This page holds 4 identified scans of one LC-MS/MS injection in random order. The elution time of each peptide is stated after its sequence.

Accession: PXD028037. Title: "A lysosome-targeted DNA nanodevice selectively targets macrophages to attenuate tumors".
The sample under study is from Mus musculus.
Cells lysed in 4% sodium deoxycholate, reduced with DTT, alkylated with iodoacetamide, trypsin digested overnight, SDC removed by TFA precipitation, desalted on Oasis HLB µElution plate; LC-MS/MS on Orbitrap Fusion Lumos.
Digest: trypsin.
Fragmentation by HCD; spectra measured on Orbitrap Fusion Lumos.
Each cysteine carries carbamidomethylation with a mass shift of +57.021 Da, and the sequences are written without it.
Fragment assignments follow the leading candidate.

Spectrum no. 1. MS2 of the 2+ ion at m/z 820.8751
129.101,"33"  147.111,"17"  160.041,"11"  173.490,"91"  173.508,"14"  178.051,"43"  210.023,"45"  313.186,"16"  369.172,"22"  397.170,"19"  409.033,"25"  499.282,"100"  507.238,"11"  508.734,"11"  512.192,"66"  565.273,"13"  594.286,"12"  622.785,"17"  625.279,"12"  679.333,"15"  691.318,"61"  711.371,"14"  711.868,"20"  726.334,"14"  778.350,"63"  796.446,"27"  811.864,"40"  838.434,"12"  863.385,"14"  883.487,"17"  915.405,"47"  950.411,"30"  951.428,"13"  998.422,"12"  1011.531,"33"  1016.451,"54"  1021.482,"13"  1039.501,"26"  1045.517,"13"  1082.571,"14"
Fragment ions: 147.111: y1 +K | 507.238: y5 | 691.318: y7 +PS | 778.350: y8 +S | 915.405: y9 +H | 1016.451: y10 +T | 508.734: y10²⁺ | 565.273: y11²⁺ +I | 622.785: y12²⁺ +D | 679.333: y13²⁺ +L | 397.170: b4 | 512.192: b5 +D | 625.279: b6 +I | 726.334: b7 +T | 863.385: b8 +H | 950.411: b9 +S | 129.101: y1-H2O | 369.172: a4 | 811.864: precursor-H2O²⁺
Call: (pyro)-QGDLDITHSPSSGSEK (very high)
Probable second peptide in the scan: KTGSPGGPGVGGSPGGGAAGASPSLPPSAK (3+), giving 499.282: y5 | 796.446: y8 | 838.434: b10 | 883.487: y9 | 1011.531: y11 | 1039.501: b13 | 1082.571: y12
Eluted at 63.1 min

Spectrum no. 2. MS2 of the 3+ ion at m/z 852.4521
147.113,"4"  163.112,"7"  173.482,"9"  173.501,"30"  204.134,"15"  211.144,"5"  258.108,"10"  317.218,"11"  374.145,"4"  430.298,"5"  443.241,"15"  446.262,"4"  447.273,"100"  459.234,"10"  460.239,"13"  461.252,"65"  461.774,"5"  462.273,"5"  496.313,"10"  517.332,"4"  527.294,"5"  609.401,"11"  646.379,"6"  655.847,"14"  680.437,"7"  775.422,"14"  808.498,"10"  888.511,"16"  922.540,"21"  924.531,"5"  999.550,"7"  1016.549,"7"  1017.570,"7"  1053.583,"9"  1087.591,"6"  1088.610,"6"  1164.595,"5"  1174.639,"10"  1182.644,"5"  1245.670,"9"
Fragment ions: 147.113: y1 +K | 204.134: y2 +G | 317.218: y3 +L | 430.298: y4 +L | 517.332: y5 +S | 646.379: y6 +E | 775.422: y7 +E | 888.511: y8 +L | 1016.549: y9 +Q | 1087.591: y10 +A | 1174.639: y11 +S | 1245.670: y12 +A | 211.144: b2 +LP | 496.313: b5 +LTA | 609.401: b6 +L | 680.437: b7 +A | 808.498: b8 +Q | 922.540: b9 +N | 1053.583: b10 +M | 999.550: y9-NH3 | 1164.595: b11-NH3
Call: LPLTALAQNMQEASAQLEESLLGK (very high)
Eluted at 191.6 min

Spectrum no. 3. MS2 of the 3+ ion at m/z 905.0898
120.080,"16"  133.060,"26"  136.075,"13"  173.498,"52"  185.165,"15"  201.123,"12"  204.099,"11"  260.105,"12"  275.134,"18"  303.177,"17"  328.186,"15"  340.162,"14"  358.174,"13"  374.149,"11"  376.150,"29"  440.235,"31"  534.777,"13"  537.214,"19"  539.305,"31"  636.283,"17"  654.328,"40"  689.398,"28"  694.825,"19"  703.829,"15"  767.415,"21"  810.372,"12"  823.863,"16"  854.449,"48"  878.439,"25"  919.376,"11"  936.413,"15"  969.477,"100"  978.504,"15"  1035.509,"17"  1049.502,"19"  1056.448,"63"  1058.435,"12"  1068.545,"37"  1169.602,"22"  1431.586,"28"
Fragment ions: 303.177: y3 +AGR | 440.235: y4 +H | 539.305: y5 +V | 654.328: y6 +D | 767.415: y7 +L | 854.449: y8 +S | 969.477: y9 +D | 1068.545: y10 +V | 534.777: y10²⁺ | 1169.602: y11 +T | 358.174: b3 +(pyro)-QVF | 810.372: b7 | 1056.448: b9 +MD | 1431.586: b12 +PYD | 340.162: b3-H2O | 201.123: SL internal | 328.186: LDV internal | 376.150: DPY internal | 120.080: Imm-F | 136.075: Imm-Y
Call: (pyro)-QVFDSLHMDPYDLTVDSLDVHAGR (very high)
Eluted at 170.2 min

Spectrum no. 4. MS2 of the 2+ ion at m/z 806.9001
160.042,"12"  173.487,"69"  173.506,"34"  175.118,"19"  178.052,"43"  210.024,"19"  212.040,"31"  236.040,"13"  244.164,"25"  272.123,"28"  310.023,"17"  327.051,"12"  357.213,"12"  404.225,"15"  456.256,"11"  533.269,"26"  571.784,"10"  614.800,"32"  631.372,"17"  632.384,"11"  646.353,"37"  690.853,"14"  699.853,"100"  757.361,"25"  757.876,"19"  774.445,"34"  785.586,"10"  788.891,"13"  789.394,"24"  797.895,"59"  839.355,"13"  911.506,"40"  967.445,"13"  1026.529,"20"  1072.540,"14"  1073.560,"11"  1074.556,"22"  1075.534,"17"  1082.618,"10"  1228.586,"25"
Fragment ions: 175.118: y1 +R | 404.225: y3 +TQ | 533.269: y4 +E | 646.353: y5 +I | 774.445: y6 +K | 911.506: y7 +H | 456.256: y7²⁺ | 1026.529: y8 +D | 1228.586: y10 +SD | 614.800: y10²⁺ | 699.853: y12²⁺ +GL | 757.361: y13²⁺ +D | 272.123: b3 +VDG | 839.355: b8 | 967.445: b9 +K | 690.853: y12-H2O²⁺ | 797.895: precursor-H2O²⁺
Call: VDGLSDDHKIETQR (very high)
Eluted at 35.6 min